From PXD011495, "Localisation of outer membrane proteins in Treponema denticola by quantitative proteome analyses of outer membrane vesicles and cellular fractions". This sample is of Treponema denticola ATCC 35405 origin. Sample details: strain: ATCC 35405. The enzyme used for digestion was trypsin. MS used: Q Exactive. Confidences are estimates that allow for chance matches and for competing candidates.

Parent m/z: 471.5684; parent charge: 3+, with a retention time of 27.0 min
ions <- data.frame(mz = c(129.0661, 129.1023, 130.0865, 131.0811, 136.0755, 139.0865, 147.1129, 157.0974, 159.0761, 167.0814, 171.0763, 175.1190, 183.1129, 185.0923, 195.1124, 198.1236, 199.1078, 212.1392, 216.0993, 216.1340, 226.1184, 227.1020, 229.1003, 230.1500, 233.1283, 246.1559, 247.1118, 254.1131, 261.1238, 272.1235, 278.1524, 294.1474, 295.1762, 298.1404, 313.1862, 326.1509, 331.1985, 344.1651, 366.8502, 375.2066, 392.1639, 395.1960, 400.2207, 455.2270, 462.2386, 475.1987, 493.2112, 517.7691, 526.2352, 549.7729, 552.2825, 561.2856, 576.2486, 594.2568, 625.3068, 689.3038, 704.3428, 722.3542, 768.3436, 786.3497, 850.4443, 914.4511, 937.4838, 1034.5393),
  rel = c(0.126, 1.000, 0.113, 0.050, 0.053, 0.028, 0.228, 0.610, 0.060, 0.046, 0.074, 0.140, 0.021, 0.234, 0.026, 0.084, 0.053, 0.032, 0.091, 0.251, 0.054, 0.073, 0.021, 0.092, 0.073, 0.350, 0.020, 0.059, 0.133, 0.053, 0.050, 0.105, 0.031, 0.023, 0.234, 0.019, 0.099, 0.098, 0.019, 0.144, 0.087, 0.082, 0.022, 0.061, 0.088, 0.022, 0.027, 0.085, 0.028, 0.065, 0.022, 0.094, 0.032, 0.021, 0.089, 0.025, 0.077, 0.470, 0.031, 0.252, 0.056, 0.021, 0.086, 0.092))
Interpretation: VGASPSKPYMTM(ox)K
Match probability: 85%
Next best: VGASPSKPYM(ox)TMK 15%
The site of the modification is ambiguous.
PTMs: oxidation on M12 | Formula: C61H101N15O19S2 | Mass error: -0.4 ppm | Backbone bonds with an ion: 9 of 12 | Source protein: Outer membrane hemin-binding protein A (TDE_2056, Q73L10) | Location: 315-327 | Taxon: Treponema denticola | Residues the ladder does not order: V1-G2, A3-S4, P5-S6
Peaks accounted for, taking the likeliest candidate: 129.1023: a(2); 157.0974: b(2); 722.3542: y(6)-CH4SO; 786.3497: y(6); 313.1862: internal PSK; 147.1129: y(1); 130.0865: y(1)-NH3; 294.1474: y(2); 331.1985: y(3)-CH4SO; 1034.5393: y(9)-CH4SO; 230.1500: y(2)-CH4SO; 216.0993: internal GAS; 462.2386: y(4)-CH4SO; 392.1639: internal PYM; 937.4838: y(8)-CH4SO; 517.7691: y(9)-CH4SO^2+; 395.1960: y(3); 704.3428: internal PSKPYM; 549.7729: y(9)^2+; 254.1131: internal SPS-H2O; 850.4443: y(7)-CH4SO; 136.0755: immonium Y; 272.1235: internal SPS; 768.3436: y(6)-H2O; 295.1762: internal PSK-H2O; 526.2352: y(4); 139.0865: b(2)-H2O; 493.2112: internal PYMT; 689.3038: y(5); 400.2207: internal SPSK; 914.4511: y(7)